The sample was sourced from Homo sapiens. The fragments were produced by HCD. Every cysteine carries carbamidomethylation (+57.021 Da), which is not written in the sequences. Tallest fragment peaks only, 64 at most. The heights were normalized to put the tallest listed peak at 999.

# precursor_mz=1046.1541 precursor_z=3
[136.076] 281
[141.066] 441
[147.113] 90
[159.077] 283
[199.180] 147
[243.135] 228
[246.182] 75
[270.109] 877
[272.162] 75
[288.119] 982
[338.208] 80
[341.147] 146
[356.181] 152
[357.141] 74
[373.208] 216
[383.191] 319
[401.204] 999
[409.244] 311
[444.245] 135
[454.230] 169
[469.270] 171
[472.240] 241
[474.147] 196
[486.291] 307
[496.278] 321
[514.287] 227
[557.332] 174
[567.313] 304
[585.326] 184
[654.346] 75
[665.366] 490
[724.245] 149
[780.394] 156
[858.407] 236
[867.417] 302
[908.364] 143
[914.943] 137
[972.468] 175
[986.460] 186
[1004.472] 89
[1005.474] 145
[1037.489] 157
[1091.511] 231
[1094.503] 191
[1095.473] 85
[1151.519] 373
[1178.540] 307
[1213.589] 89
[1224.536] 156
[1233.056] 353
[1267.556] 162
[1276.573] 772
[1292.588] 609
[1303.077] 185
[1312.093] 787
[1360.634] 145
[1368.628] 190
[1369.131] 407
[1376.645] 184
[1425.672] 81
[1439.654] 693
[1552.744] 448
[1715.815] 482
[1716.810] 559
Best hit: GTELLASYNDEDIYLFNSSHSDGAQYVK
ID confidence: confident, 99%
Monoisotopic mass: 3135.4309 Da
Mass error: +3.0 ppm
Backbone bonds with an ion: 23 of 27
Source protein: DDB1- and CUL4-associated factor 8 (DCAF8, Q5TAQ9)
Protein positions: 399-426
Order not fixed by the main ion series: G1-T2, D10-E11, G23-Q25
Assigned peaks:
401.204	b4
288.119	b3
270.109	b3-H2O
1312.093	y23^2
1276.573	y22^2
1439.654	y13
1292.588	y12
1716.810	y15+i
665.366	y6
1715.815	y15
1552.744	y14
141.066	b2-H2O
1369.131	y24^2+i
1151.519	y20^2
1233.056	y21^2
496.278	b5-H2O
383.191	b4-H2O
409.244	y3
1178.540	y11
486.291	a5
567.313	b6-H2O
867.417	y8
159.077	b2
136.076	imm. Y
858.407	y15^2
1091.511	y10
243.135	EL internal
514.287	b5
373.208	a4
474.147	NDED internal
1094.503	y19^2
1368.628	y24^2
986.460	y9-H2O
1303.077	y23-H2O^2
585.326	b6
972.468	y17^2
557.332	a6
1267.556	y22-H2O^2
780.394	y7
1224.536	y21-NH3^2
914.943	y16^2
147.113	y1
1004.472	y9
272.162	LAS internal
654.346	b7-H2O
246.182	y2